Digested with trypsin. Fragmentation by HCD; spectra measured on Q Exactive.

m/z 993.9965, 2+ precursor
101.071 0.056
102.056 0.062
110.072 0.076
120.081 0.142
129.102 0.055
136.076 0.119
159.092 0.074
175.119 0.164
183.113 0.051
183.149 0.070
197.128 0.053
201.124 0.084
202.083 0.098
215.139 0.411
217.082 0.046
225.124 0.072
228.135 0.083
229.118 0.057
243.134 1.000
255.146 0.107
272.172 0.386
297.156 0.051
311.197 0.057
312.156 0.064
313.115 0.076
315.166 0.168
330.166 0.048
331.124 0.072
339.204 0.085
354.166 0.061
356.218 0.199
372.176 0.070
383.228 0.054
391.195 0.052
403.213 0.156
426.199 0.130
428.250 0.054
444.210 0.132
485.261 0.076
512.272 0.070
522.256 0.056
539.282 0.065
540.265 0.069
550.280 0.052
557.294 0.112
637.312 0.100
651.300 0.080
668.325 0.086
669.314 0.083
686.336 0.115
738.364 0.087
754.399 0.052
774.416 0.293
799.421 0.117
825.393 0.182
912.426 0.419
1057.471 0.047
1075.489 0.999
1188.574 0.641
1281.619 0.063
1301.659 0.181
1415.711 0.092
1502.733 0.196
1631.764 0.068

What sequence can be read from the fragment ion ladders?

The precursor at m/z 993.9965, charge 2+, has a neutral mass of 1985.978 Da.

We read the y series from the C-terminus, starting from water plus a proton (19.018):
y1 175.119: +156.101 = R
y2 272.172: +97.053 = P
y3 403.213: +131.041 = M
y4 550.280: +147.067 = F
y5 637.312: +87.032 = S
y6 738.364: +101.052 = T
y7 825.393: +87.029 = S
y8 912.426: +87.033 = S
y9 1075.489: +163.063 = Y
y10 1188.574: +113.085 = L/I
y11 1301.659: +113.085 = L/I
y12 1415.711: +114.052 = N
y13 1502.733: +87.022 = S
y14 1631.764: +129.031 = E
Going from the last y ion to the whole peptide (MH+): 355.22 = residues left unassigned

The b ions, taken from the N-terminus, build up from a proton (1.007):
b2 243.134: +242.127 = a gap that could be E + L/I, or K + N
b3 356.218: +113.084 = L/I
b4 485.261: +129.043 = E
b6 686.336: +201.075 = a gap that could be N + S
b7 799.421: +113.085 = L/I

Putting the steps together: <242.127>LESNLLYSSTSFMPR. This is not a full sequence. Leu and Ile weigh the same, so both are written L.

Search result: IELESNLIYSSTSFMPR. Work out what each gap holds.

IE weighs 242.127, for the gap of 242.127.
Its calculated mass is 1985.977 Da, and the precursor gives 1985.978.

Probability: 99%
Peaks accounted for: y1 +R (175.119); y2 +P (272.172); y3 +M (403.213); y4 +F (550.280); y5 +S (637.312); y6 +T (738.364); y7 +S (825.393); y8 +S (912.426); y9 +Y (1075.489); y10 +I (1188.574); y11 +L (1301.659); y12 +N (1415.711); y13 +S (1502.733); y14 +E (1631.764); b2 +IE (243.134); b3 +L (356.218); b4 +E (485.261); b6 +SN (686.336); b7 +L (799.421); y2-NH3 (255.146); y9-H2O (1057.471); b2-H2O (225.124); b6-H2O (668.325); b6-NH3 (669.314); a2 (215.139); internal SN (202.083); internal ES (217.082); internal NL (228.135); internal SNL-H2O (297.156); internal LES-H2O (312.156); internal ESN-H2O (313.115); internal SNL (315.166); internal LES (330.166); internal ESN (331.124); internal ELE-H2O (354.166); internal ELE (372.176); internal SNLI (428.250); internal LESN (444.210); imm. E (102.056); imm. F (120.081); imm. Y (136.076)